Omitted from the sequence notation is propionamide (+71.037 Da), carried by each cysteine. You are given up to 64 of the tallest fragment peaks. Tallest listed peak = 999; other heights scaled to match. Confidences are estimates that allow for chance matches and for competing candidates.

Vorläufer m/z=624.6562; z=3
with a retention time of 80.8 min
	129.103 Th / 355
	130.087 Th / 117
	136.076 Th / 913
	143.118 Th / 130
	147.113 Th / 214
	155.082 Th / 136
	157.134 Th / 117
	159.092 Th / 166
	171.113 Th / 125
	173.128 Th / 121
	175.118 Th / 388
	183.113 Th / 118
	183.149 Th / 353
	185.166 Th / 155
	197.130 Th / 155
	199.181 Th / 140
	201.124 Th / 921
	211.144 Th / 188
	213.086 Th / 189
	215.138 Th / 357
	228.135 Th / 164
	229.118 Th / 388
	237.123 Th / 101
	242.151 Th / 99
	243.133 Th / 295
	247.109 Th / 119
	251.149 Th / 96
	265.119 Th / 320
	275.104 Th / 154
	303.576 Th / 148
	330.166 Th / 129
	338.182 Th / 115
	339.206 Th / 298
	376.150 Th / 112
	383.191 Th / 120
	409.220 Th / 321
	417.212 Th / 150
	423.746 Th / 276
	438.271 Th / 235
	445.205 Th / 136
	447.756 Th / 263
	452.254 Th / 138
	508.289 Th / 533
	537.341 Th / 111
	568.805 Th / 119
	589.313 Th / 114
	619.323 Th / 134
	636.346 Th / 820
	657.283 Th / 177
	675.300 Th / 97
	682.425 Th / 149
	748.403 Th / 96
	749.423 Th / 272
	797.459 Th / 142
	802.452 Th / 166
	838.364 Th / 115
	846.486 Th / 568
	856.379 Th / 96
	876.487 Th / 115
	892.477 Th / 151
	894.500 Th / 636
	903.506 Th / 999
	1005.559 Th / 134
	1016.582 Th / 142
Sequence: EYGLETYLGPLQVAYR (confidence 99%)
Molecular formula: C87H130N20O26
Calculated monoisotopic mass: 1870.9465 Da
Precursor mass error: +0.1 ppm
Residues the ladder does not order: E1-Y7
Fragment assignments: 175.118 is y1, 338.182 is y2, 409.220 is y3, 508.289 is y4, 636.346 is y5, 749.423 is y6, 846.486 is y7, 423.746 is y7²⁺, 903.506 is y8, 452.254 is y8²⁺, 1016.582 is y9, 856.379 is b7, 619.323 is y5-NH3, 275.104 is b2-H2O, 445.205 is b4-H2O, 675.300 is b6-H2O, 838.364 is b7-H2O, 265.119 is a2, 143.118 is GL-CO internal, 155.082 is GP internal, 171.113 is GL internal, 183.149 is PL-CO internal, 211.144 is PL internal, 215.138 is LE-CO internal, 228.135 is QV internal, 242.151 is LQ internal, 243.133 is LE internal, 339.206 is PLQ internal, 438.271 is PLQV internal, 136.076 is imm. Y

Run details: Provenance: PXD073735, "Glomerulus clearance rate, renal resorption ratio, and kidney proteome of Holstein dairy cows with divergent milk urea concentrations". Material from Bos taurus was analysed. Sample conditions: strain: German Holstein; material: kidney cortex and medulla; medium: total mixed ration, 15% crude protein. Proteins were subjected to digestion with trypsin. Acquisition was done on Q Exactive HF.